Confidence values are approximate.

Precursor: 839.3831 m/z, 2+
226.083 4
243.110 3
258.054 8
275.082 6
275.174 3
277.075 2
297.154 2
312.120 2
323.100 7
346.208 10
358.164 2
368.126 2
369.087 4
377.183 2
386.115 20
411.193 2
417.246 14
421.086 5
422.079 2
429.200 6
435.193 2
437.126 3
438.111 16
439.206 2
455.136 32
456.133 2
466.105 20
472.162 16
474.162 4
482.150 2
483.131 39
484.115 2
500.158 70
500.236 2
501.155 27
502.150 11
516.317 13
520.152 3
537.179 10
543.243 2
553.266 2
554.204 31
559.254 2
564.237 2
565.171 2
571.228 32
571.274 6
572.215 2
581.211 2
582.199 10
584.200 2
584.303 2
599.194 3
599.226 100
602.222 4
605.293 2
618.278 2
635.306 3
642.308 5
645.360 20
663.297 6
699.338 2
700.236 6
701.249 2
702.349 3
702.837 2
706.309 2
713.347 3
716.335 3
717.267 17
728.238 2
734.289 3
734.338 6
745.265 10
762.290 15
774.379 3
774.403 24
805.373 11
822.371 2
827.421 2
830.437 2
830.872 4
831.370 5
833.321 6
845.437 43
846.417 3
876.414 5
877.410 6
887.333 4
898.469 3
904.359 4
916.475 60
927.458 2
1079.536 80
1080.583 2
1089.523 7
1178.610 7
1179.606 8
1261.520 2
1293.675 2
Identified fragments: 275.174: y(3), 346.208: y(4), 417.246: y(5), 516.317: y(6), 645.360: y(7), 774.403: y(8), 845.437: y(9), 916.475: y(10), 1079.536: y(11), 1178.610: y(12), 702.349: y(14)^2+, 275.082: b(2), 386.115: b(3), 500.158: b(4), 599.226: b(5), 762.290: b(6), 833.321: b(7), 904.359: b(8), 1261.520: b(11), 827.421: y(9)-H2O, 898.469: y(10)-H2O, 258.054: b(2)-NH3, 369.087: b(3)-NH3, 482.150: b(4)-H2O, 483.131: b(4)-NH3, 581.211: b(5)-H2O, 582.199: b(5)-NH3, 745.265: b(6)-NH3, 887.333: b(8)-NH3, 472.162: a(4), 571.228: a(5), 830.872: precursor-NH3^2+, 226.083: internal NQ[Ammonia-loss], 358.164: internal EEV, 377.183: internal NVY, 429.200: internal AEEV, 831.370: precursor-NH3^2+ 13C, 1179.606: y(12) 13C
Top candidate: C[Carbamidomethyl]NQ[Ammonia-loss]NVYAAEEVAAAGK (more likely than not)
Precursor neutral mass: 1676.752 Da

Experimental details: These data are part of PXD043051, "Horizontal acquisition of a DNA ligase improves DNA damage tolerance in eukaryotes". The origin of the sample is Adineta vaga. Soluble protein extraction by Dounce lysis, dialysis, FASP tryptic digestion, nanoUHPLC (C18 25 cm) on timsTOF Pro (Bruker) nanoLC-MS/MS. Recorded for this sample: material: whole animal soluble protein extract. Protein digestion was performed with trypsin. The mass spectrometer was timsTOF Pro.